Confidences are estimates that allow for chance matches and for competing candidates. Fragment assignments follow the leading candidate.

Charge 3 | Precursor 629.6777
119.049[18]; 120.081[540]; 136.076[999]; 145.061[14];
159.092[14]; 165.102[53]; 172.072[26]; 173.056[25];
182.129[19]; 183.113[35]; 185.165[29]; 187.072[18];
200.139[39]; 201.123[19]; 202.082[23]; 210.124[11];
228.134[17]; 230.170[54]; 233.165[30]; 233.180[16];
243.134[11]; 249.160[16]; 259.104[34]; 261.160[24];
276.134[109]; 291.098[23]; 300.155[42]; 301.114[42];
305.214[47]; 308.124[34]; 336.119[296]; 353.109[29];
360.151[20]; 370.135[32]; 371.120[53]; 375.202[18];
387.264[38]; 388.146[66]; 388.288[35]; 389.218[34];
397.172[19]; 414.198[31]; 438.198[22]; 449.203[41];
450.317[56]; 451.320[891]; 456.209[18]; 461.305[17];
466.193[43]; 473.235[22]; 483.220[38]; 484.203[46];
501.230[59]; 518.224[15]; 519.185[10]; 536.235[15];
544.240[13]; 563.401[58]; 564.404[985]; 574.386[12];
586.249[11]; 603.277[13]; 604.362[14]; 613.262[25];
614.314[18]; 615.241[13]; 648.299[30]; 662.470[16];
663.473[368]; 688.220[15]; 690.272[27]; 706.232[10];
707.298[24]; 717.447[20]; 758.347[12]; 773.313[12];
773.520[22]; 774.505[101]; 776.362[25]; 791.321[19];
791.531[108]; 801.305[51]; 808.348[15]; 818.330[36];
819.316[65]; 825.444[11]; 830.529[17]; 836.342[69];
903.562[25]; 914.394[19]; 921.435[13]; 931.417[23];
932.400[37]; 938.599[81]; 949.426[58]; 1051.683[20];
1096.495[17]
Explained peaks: 451.320 = y1 +K(+304.21) | 564.404 = y2 +L | 663.473 = y3 +V | 791.531 = y4 +Q | 938.599 = y5 +F | 1051.683 = y6 +L | 173.056 = b2 +DG | 336.119 = b3 +Y | 449.203 = b4 +I | 536.235 = b5 +S | 707.298 = b7 +NG | 836.342 = b8 +E | 949.426 = b9 +L | 1096.495 = b10 +F | 773.520 = y4-H2O | 774.505 = y4-NH3 | 518.224 = b5-H2O | 690.272 = b7-NH3 | 818.330 = b8-H2O | 819.316 = b8-NH3 | 931.417 = b9-H2O | 932.400 = b9-NH3 | 145.061 = a2 | 308.124 = a3 | 808.348 = a8 | 921.435 = a9 | 172.072 = int NG | 183.113 = int IS-H2O | 187.072 = int GE | 200.139 = int QV-CO | 201.123 = int IS | 202.082 = int SN | 228.134 = int QV | 233.165 = int LF-CO | 243.134 = int EL | 259.104 = int SNG | 261.160 = int LF | 276.134 = int FQ | 300.155 = int GEL | 301.114 = int NGE | 375.202 = int FQV | 388.146 = int SNGE | 389.218 = int LFQ | 414.198 = int NGEL | 120.081 = immonium F | 136.076 = immonium Y | 305.214 = tag ion
Peptide: DGYISNGELFQVLK(+304.21)
Certainty: high, 99%
Chemical formula: C80[13C]7H136N18[15N]2O26; Calculated monoisotopic mass: 1886.0110 Da; Intensity explained: 82%; Bonds covered: 11 of 13; Precursor neutral mass: 1886.011 Da; Residues the ladder does not order: D1-G2, N6-G7

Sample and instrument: The sample was taken from Rattus norvegicus. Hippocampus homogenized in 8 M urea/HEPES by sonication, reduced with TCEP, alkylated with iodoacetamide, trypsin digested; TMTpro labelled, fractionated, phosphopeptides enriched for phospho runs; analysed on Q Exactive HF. Recorded for this sample: material: hippocampus; time: young adult (8 weeks old at start); tmt mix: ethanol gavage and water gavage rats; fraction: 23. Digest: trypsin. Tandem mass spectra were obtained on Q Exactive HF.